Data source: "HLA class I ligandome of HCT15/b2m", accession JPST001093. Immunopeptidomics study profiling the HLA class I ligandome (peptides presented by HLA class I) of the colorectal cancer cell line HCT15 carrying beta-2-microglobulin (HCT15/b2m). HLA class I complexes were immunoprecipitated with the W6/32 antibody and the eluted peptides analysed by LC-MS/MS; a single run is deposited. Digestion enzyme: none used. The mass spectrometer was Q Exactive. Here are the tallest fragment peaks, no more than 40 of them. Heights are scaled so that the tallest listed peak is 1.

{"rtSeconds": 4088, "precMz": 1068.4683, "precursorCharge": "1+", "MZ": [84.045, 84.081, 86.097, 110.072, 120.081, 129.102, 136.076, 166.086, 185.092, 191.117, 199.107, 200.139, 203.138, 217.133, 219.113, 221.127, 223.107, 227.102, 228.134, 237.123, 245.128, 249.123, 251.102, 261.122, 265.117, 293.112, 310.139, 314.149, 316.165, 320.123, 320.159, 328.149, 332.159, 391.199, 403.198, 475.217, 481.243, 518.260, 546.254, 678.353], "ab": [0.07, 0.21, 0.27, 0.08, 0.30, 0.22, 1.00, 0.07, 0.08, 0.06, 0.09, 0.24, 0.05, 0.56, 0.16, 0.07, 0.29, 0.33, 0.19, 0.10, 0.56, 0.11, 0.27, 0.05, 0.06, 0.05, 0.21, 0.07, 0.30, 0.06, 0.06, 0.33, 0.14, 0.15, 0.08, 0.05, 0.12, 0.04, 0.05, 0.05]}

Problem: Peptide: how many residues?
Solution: 9 amino acid residues.

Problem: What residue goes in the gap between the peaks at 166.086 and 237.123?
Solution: Between the peaks lies a gap of 71.037, matching alanine (A), for which the residue mass is 71.037.

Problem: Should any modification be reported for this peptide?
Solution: No, there is none to report.

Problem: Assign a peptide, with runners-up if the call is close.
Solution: SYYSSPFAF (98%)

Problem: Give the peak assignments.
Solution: imm F (120.081), imm Y (136.076), y1 (166.086), y2-H2O (219.113), a2 (223.107), y2 (237.123), b2 (251.102), int SPF-H2O (314.149), int PFA (316.165), int SPF (332.159), int SPFA (403.198), y4 (481.243)

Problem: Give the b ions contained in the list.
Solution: b2.